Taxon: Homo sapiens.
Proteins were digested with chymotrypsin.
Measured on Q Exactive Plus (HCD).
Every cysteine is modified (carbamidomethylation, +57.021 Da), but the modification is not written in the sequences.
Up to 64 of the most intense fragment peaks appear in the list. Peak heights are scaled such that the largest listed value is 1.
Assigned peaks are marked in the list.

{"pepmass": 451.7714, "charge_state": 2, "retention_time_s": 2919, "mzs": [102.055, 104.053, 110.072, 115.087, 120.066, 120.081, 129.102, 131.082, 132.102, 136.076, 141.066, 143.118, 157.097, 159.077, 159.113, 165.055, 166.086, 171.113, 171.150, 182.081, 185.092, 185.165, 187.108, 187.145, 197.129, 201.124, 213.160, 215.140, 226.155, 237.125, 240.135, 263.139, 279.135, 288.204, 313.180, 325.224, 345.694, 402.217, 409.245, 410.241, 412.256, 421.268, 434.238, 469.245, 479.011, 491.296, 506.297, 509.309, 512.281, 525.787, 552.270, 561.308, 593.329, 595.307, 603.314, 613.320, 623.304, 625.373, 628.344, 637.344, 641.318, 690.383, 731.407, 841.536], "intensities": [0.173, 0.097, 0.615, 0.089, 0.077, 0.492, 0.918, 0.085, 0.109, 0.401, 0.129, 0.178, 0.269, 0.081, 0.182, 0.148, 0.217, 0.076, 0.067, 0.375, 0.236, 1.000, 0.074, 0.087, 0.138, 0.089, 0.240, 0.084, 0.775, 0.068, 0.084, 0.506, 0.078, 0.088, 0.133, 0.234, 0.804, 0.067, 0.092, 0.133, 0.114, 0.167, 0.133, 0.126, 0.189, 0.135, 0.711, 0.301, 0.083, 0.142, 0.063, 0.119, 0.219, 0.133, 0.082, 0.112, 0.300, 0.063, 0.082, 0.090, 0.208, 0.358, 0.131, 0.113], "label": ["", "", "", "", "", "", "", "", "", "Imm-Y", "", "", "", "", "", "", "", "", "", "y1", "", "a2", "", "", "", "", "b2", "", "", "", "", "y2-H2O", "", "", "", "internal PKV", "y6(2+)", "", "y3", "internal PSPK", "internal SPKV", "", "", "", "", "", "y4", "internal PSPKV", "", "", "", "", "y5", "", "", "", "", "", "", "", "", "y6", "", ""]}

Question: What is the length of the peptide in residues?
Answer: Number of residues: 8.

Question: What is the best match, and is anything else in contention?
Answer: LVPSPKVY (confidence 99%)